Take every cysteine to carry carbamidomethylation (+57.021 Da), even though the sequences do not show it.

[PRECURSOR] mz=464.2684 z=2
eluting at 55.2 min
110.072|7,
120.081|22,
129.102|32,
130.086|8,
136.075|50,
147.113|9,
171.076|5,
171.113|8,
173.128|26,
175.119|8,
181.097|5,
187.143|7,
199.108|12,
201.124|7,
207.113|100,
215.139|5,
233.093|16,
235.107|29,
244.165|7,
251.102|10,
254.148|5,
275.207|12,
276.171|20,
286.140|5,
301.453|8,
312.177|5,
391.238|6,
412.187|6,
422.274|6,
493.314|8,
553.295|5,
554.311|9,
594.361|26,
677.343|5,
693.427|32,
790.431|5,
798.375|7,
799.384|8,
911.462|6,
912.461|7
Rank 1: SFVTAFKK
Reliability: almost certain, 99%
PTMs: none
Chemical formula: C45H70N10O11
Calculated monoisotopic mass: 926.5226 Da
Bond coverage: 6 of 7
Labelled peaks: 120.08 immonium F | 129.10 y1-H2O | 130.09 y1-NH3 | 147.11 y1 | 173.13 internal VT-CO | 201.12 internal VT | 207.11 a2 | 235.11 b2 | 275.21 y2 | 276.17 internal FK | 422.27 y3 | 493.31 y4 | 594.36 y5 | 693.43 y6

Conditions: The biological material was derived from Sus scrofa domesticus. Enzyme used for proteolysis: trypsin. For these measurements the instrument was Q Exactive HF and fragmentation was done by HCD.